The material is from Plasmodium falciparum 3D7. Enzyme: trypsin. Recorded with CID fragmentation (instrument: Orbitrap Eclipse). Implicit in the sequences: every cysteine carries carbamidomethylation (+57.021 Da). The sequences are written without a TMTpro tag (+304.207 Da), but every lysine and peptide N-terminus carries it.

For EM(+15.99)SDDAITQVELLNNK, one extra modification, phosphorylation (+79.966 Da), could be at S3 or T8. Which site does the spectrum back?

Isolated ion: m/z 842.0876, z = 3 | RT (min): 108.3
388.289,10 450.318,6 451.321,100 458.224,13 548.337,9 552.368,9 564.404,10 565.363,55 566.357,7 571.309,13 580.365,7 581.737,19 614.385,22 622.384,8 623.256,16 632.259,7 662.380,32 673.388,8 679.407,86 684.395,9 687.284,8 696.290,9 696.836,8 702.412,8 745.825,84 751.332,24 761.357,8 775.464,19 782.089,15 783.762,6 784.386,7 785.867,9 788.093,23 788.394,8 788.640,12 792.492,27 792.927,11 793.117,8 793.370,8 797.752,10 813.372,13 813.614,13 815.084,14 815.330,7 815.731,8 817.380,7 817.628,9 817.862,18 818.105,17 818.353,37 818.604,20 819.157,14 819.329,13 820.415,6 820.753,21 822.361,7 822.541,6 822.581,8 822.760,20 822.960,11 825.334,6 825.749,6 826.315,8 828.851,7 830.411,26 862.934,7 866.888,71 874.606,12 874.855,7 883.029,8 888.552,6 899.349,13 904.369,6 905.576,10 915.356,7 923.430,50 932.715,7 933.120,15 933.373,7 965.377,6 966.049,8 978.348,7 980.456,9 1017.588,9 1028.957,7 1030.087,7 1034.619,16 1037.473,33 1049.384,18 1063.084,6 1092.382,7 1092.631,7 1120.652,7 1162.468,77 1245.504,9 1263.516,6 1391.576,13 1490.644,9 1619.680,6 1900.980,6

Supporting ion data: b5 at 978.348, b6 at 1049.384 and b7 at 1162.468. Fit: S3, not T8. Result: site S3, EM(+15.99)S(+79.97)DDAITQVELLNNK.

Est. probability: 99%
Peak annotations: {"y1": 451.321, "int TQVE": 458.224, "y2-NH3": 548.337, "y2": 565.363, "y3-NH3": 662.380, "y9-NH3^2": 673.388, "y3": 679.407, "y4-NH3": 775.464, "y4": 792.492, "prec-CH4SO^3": 820.753, "y12-NH3^2": 822.960, "y5-NH3": 888.552, "y5": 905.576, "b5": 978.348, "y6-NH3": 1017.588, "y6": 1034.619, "b6": 1049.384, "b7": 1162.468, "b8-H2O": 1245.504, "b8": 1263.516, "b9": 1391.576, "b10": 1490.644, "b11": 1619.680}